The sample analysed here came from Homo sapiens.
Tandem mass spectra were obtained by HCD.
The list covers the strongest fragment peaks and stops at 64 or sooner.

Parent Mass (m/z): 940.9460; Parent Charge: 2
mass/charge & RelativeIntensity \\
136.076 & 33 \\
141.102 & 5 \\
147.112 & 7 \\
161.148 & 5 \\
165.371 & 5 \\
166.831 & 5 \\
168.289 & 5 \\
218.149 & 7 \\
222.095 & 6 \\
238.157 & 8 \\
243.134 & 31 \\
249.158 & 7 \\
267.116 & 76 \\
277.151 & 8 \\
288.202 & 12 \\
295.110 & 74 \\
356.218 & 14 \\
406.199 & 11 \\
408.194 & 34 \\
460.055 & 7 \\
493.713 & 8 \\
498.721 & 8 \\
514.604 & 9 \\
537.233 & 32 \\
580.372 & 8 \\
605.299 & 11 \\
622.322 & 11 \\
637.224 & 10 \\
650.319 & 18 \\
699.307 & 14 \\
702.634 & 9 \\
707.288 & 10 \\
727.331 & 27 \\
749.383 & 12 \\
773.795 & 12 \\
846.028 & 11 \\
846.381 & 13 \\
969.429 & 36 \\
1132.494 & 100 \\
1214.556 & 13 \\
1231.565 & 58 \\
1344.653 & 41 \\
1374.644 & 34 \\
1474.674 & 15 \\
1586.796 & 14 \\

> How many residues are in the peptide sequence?
Number of residues: 15.

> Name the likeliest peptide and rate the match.
MYLELVYNQHENEAK
P(correct): 99%
Alternative assignments: none found

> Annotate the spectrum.
y9: 1132.494
a2: 267.116
b2: 295.110
y10: 1231.565
y11: 1344.653
y8: 969.429
b3: 408.194
Imm-Y: 136.076
b4: 537.233
LE internal: 243.134
y6: 727.331
b5: 650.319
LEL internal: 356.218
y13: 1586.796
y10-NH3: 1214.556
b6: 749.383
a5: 622.322
YLE internal: 406.199
YL internal: 277.151
y1: 147.112
YL-CO internal: 249.158
y2: 218.149

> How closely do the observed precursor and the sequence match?
Theoretical m/z 940.9460; mass error 0.0 ppm.